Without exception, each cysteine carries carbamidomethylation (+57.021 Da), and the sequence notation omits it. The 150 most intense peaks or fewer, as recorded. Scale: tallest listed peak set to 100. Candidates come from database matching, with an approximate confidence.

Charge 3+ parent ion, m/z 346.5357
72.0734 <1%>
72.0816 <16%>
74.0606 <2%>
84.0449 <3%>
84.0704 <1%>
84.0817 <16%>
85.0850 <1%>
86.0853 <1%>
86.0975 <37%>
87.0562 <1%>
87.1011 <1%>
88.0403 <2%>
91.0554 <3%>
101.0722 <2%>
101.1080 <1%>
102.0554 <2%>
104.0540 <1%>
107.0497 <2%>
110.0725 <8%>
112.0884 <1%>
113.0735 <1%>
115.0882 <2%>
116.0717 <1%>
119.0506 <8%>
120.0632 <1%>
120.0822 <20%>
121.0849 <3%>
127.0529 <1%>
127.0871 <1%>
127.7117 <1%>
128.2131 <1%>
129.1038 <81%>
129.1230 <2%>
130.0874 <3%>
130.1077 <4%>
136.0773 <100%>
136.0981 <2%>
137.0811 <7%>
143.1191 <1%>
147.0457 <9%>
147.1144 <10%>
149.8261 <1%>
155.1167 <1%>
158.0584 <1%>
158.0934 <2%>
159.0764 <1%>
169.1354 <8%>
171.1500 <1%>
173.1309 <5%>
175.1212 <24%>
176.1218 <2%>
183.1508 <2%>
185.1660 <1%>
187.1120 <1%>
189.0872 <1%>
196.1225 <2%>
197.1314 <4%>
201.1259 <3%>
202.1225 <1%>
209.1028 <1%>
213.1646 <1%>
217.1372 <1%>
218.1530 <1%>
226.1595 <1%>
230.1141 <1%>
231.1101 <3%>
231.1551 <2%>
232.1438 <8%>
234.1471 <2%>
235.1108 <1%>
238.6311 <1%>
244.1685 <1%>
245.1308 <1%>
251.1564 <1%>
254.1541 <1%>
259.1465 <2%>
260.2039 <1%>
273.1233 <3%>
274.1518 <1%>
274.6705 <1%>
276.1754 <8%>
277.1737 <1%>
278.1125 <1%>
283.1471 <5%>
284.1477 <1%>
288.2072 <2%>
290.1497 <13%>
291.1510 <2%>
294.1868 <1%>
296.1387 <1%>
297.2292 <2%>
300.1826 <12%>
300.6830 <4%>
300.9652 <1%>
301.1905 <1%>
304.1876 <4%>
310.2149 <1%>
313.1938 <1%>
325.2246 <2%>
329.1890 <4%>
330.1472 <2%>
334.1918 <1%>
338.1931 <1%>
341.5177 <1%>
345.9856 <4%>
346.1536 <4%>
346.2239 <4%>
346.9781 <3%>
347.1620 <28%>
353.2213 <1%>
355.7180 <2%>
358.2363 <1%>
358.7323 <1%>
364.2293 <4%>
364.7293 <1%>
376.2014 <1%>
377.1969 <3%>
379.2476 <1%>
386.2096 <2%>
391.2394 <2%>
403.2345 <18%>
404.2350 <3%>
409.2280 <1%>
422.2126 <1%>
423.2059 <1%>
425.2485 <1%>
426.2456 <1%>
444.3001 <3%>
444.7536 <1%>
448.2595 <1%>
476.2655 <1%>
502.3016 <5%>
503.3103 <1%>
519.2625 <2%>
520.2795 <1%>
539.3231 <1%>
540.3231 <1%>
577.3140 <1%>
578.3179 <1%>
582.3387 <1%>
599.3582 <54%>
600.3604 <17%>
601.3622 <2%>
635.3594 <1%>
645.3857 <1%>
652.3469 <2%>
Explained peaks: y1 175.1212; y2 290.1497; y3 403.2345; y3²⁺ 202.1225; y4 502.3016; y5 599.3582; y5²⁺ 300.1826; y6²⁺ 364.2293; b5 635.3594; y1-NH3 158.0934; y2-NH3 273.1233; y3-NH3 386.2096; y5-NH3 582.3387; y6-NH3²⁺ 355.7180; b3-NH3 422.2126; b4-NH3 519.2625; a2 283.1471; int(PV-CO) 169.1354; int(PV) 197.1314; int(KP) 226.1595; int(FK) 276.1754; int(PVI) 310.2149; int(KPV) 325.2246; imm(V) 72.0816; imm(K-NH3) 84.0817; imm(L/I) 86.0975; imm(D) 88.0403; imm(K) 101.1080; imm(R-NH3) 112.0884; imm(F) 120.0822; imm(Y) 136.0773; imm(K-NH3) iso1 85.0850; imm(L/I) iso1 87.1011; imm(F) iso1 121.0849; imm(Y) iso1 137.0811; a2 iso1 284.1477; y2 iso1 291.1510; y5²⁺ iso1 300.6830; y6²⁺ iso1 364.7293; y3 iso1 404.2350; y5 iso1 600.3604; y5 iso2 601.3622
Peptide: YFKPVIDR
Match probability: 99%
Modifications: none | Chemical formula: C50H76N12O12 | Precursor mass error: +14.1 ppm | Explained intensity: 58% | Bond coverage: 6 of 7 | Taxon: Homo sapiens | Precursor neutral mass: 1036.585 Da | Termini: one end was not made by the enzyme | Order not fixed by the main ion series: Y1-F2

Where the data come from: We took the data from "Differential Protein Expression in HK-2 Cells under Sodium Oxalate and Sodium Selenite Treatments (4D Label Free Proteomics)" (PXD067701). The specimen is from Homo sapiens. The sample: strain: HK-2; material: cells. Peptides were generated by digestion with trypsin. Acquired on Q Exactive with HCD.